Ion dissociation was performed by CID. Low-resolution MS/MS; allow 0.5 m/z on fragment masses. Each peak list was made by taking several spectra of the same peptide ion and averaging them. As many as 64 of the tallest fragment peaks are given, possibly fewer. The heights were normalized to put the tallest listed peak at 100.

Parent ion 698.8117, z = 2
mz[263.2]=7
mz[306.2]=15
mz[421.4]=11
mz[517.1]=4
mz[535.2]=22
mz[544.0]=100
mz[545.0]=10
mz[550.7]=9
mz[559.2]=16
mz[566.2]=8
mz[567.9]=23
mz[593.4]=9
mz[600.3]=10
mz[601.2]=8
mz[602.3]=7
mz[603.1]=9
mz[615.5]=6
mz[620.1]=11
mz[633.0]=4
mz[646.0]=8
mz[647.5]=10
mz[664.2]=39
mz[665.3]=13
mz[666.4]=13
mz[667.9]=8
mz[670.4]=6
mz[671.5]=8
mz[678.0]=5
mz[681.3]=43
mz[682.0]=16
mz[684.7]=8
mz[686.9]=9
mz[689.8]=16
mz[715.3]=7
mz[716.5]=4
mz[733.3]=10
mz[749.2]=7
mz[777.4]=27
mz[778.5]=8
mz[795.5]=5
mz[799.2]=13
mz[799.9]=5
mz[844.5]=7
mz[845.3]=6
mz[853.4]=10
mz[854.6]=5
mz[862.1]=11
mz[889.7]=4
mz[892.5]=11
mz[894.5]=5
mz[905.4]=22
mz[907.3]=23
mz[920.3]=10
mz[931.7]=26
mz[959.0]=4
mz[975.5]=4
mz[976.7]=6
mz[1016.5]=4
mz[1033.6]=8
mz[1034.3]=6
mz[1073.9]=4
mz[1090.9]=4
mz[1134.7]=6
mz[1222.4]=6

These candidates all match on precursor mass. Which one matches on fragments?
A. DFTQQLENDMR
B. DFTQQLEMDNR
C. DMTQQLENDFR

Choice A (DFTQQLENDMR). Compare the matched b and y ions: 16 for A, 13 for B and 1 for C.

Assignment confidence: almost certain
Fragment ions: 664.2 = y5 | 777.4 = y6 | 567.9 = y9²⁺ | 905.4 = y7 | 535.2 = y4 | 689.8 = parent-H2O²⁺ | 306.2 = y2 | 665.3 = y5 iso1 | 421.4 = y3 | 620.1 = b5 | 733.3 = b6 | 603.1 = b5-NH3 | 778.5 = y6 iso1 | 1033.6 = y8 | 715.3 = b6-H2O | 844.5 = b7-H2O | 263.2 = b2 | 1222.4 = b10 | 1016.5 = y8-NH3